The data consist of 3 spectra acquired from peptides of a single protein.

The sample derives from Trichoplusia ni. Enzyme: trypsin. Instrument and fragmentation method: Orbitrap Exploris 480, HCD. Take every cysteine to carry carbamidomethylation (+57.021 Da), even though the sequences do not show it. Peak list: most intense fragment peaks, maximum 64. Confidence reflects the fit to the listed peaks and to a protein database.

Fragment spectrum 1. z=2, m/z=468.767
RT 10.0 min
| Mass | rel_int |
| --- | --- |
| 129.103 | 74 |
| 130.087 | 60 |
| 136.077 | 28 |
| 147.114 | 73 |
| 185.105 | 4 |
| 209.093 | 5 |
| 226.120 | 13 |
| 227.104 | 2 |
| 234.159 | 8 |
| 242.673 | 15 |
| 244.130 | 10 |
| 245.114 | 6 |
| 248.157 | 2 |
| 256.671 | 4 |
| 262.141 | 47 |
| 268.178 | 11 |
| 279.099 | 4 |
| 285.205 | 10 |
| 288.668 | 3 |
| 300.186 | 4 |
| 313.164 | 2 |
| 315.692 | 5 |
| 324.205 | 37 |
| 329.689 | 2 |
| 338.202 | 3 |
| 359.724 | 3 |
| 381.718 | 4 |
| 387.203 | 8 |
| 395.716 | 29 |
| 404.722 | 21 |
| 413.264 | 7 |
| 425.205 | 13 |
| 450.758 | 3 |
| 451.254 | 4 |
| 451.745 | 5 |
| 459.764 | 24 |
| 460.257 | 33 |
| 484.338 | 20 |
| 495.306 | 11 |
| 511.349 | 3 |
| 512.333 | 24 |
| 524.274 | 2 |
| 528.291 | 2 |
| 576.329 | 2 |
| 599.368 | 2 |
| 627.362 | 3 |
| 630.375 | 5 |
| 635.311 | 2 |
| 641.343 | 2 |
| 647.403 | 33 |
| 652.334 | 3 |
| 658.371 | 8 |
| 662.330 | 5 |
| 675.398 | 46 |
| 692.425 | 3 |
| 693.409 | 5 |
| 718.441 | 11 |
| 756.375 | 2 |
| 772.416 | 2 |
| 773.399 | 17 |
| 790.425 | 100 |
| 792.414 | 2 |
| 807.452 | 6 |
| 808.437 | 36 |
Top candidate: KRQVYDK, probability 0.99
Fragment assignments: b6 (790.425), y1-H2O (129.103), y1 (147.114), y1-NH3 (130.087), y2 (262.141), b5 (675.398), y6 (808.437), a5 (647.403), precursor-NH3++ (460.257), b6++ (395.716), Imm-Y (136.077), b4 (512.333), precursor-H2O++ (459.764), y6++ (404.722), a4 (484.338), b6-NH3 (773.399), y3 (425.205), b2-NH3 (268.178), b4-NH3 (495.306), b2 (285.205), y2-H2O (244.130), b5-NH3 (658.371), b6-NH3++ (387.203), b3 (413.264), y2-NH3 (245.114), b4++ (256.671), internal-YD (279.099), y5 (652.334), b5++ (338.202), b6-H2O (772.416), y4 (524.274), b5-NH3++ (329.689), y5-NH3 (635.311), b4-NH3++ (248.157)

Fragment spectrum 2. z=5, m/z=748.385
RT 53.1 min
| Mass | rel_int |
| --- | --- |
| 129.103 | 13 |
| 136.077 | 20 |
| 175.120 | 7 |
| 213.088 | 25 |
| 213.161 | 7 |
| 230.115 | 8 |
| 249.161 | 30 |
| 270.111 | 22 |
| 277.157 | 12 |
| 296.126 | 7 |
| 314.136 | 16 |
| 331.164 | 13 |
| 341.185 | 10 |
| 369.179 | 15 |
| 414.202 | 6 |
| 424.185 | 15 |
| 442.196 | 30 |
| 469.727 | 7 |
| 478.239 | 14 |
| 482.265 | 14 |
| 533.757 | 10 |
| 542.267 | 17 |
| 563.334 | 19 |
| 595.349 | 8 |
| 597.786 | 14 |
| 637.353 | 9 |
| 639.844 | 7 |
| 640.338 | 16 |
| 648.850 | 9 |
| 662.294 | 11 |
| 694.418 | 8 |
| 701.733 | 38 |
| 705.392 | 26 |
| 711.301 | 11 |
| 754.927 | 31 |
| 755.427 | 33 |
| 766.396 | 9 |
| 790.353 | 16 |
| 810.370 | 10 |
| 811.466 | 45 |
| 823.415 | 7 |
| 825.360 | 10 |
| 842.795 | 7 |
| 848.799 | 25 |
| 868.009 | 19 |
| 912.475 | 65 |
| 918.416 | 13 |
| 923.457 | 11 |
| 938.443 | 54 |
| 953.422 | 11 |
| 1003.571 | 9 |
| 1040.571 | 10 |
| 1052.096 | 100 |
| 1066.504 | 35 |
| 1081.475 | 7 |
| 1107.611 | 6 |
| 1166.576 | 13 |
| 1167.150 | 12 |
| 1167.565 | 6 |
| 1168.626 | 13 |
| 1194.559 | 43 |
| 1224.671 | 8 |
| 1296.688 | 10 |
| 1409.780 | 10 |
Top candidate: IYFRGEGDQQPDTQPGDVIIVLQQKPHDIFQR, probability 0.99
Fragment assignments: y18++ (1052.096), y7 (912.475), b8 (938.443), y13++ (811.466), b10 (1194.559), y18+++ (701.733), b9 (1066.504), y12++ iso1 (755.427), y12++ (754.927), a2 (249.161), internal-QPDT (442.196), y11++ (705.392), internal-PD (213.088), y22+++ (848.799), internal-PGD (270.111), Imm-Y (136.077), y4 (563.334), y14++ (868.009), internal-PDT (314.136), y10-NH3++ (640.338), internal-PGDV (369.179), b10++ (597.786), internal-PGDVI (482.265), a10 (1166.576), y9 (1168.626), b2 (277.157), y11 (1409.780), b9++ (533.757), y10 (1296.688), y8 (1040.571), y10++ (648.850), b6 (766.396), y17++ (1003.571), b5 (637.353), internal-TQ (230.115), internal-PGDVII (595.349), y10-H2O++ (639.844), y1 (175.120), internal-VI (213.161), internal-PDT-H2O (296.126), b8++ (469.727), b7 (823.415), y19-NH3++ (1107.611)

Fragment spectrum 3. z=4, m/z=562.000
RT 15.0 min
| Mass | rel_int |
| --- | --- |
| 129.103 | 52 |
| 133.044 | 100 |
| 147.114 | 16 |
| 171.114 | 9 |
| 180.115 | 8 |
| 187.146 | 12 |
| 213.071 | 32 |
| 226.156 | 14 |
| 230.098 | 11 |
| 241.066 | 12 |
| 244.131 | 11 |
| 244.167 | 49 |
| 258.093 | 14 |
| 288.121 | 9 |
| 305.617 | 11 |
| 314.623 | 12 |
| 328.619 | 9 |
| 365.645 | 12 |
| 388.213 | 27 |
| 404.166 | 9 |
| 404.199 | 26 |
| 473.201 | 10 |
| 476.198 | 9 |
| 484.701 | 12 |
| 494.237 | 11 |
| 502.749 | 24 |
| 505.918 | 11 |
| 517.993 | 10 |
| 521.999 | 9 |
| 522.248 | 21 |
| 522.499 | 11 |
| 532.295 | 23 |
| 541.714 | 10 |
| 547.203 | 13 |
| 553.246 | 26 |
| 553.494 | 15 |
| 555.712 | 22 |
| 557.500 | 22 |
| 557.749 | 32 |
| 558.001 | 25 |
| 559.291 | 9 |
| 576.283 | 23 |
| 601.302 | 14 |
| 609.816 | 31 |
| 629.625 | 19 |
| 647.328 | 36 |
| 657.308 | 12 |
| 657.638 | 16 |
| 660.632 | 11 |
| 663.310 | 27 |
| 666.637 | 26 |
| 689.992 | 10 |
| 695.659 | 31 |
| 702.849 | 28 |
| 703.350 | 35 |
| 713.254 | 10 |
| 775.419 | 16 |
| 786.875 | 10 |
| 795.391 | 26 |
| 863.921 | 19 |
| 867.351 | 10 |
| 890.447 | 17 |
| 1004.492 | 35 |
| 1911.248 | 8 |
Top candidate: CPTCHGQGETINDKDKCPK, probability 0.99
Fragment assignments: a1 (133.044), y1-H2O (129.103), y2 (244.167), y5 (647.328), y12++ iso1 (703.350), y8 (1004.492), precursor-NH3++++ (557.749), y18+++ (695.659), y10++ (609.816), y12++ (702.849), y6++ (388.213), y17+++ (663.310), y3 (404.199), y14++ (795.391), precursor-NH3++++ iso1 (558.001), y8++ (502.749), y4 (532.295), y15+++ (576.283), b10-H2O++ (555.712), precursor-H2O++++ (557.500), y18++++ iso1 (522.248), y16+++ (629.625), y15++ (863.921), y7 (890.447), y1 (147.114), y6 (775.419), y2-H2O (226.156), b2 (258.093), y10-NH3++ (601.302), internal-DK (244.131), a2 (230.098), y18++++ iso2 (522.499), y8-NH3++ (494.237), b6 (713.254), internal-NDKD (473.201), y14-NH3++ (786.875), y9++ (559.291), y18++++ (521.999), b5++ (328.619), internal-GET (288.121)

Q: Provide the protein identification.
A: DnaJ homolog subfamily A member 2-like (LOC113501015, A0A7E5WAV9).

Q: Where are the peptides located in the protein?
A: KRQVYDK (59-65), CPTCHGQGETINDKDKCPK (180-198), IYFRGEGDQQPDTQPGDVIIVLQQKPHDIFQR (225-256).

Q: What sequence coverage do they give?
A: The protein has 403 residues and they cover 58 of them (14%).